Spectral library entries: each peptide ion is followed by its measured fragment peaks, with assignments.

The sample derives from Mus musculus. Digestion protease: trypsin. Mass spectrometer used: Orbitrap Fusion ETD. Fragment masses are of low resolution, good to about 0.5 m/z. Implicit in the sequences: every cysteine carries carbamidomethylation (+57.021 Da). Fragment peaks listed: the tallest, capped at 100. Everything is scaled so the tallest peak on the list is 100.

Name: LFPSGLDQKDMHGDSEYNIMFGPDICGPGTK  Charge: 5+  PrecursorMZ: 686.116
261.17 16 b2
459.26 18 y5
472.89 79
473.87 17
501.42 50
563.16 16
570.60 15
575.07 83
592.41 19
603.46 16
606.51 17
607.53 25
618.39 30
619.25 42 y6
620.25 20 y6 M+1
621.68 48
622.42 21
629.94 37
630.81 17
640.51 30 y12++
641.47 18
661.07 21
662.10 18
664.00 24
665.27 29
668.33 19
669.14 15
670.21 17
671.33 25
673.69 20
675.20 20
676.63 28
677.58 16
716.94 85 b19+++
718.04 19
722.96 37
728.43 18
732.54 22 y7 or y20+++
741.78 45
742.49 26
743.66 15
749.36 32
750.36 24
760.42 41
761.12 23
770.73 21
771.62 15
773.48 19
776.52 15
779.69 23
780.42 18
788.10 41
789.15 23
792.61 45
793.39 51
804.05 14
809.59 21
810.94 52
811.60 33
812.64 30
813.69 23
814.69 14
816.52 20
821.20 14
822.43 15
828.45 36
829.14 22
835.57 17 y15++
847.63 71 y8
848.56 19 y8 M+1
851.58 15
856.76 36
857.58 50
858.26 31
888.09 51
889.04 15
894.53 68
896.29 19
897.44 22
899.39 28
904.10 15
938.24 22
944.55 100 y9
945.47 39 y9 M+1
961.70 16
1001.46 37 y10
1002.41 21 y10 M+1
1010.13 32
1011.26 28
1012.45 20
1018.07 93 b18++
1019.05 49
1074.69 65 b19++
1075.55 35
1083.62 15 b10-H2O
1112.19 19
1140.25 33 b20++
1141.25 24
1148.51 33 y11
1149.48 22 y11 M+1
How sure: 99%